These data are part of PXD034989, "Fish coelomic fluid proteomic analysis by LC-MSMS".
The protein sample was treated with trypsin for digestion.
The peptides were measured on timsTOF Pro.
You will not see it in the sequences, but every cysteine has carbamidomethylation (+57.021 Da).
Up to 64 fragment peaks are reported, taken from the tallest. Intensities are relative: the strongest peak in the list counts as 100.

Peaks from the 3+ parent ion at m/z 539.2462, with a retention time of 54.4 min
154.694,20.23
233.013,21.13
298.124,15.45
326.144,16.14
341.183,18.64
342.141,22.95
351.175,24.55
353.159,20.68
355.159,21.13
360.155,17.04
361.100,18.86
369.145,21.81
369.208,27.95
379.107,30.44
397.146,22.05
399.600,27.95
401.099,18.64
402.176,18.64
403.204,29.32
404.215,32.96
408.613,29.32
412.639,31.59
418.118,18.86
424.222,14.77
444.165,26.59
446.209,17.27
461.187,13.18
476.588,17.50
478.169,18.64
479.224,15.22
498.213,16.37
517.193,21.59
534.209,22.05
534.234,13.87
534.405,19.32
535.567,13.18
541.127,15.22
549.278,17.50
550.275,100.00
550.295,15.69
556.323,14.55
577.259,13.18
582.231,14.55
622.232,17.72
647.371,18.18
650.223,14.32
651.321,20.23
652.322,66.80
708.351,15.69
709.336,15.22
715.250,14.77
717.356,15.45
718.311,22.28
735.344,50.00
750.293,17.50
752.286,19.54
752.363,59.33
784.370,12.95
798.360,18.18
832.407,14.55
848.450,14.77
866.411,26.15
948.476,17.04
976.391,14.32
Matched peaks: 550.275 y4, 752.363 y6, 735.344 y6-NH3, 379.107 b3, 403.204 y3, 517.193 b5-H2O, 651.321 y5, 361.100 b3-H2O, 478.169 b4, 622.232 a6, 948.476 y8-H2O, 424.222 y7-H2O²⁺, 650.223 b6
Rank 1: CSMVGDTLTTFNNR [99%]
Mods: only the fixed ones; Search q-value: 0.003; Observed mass: 1614.717 Da; Order taken from the database: C1-M3, G5-D6, T7-L8, N12-R14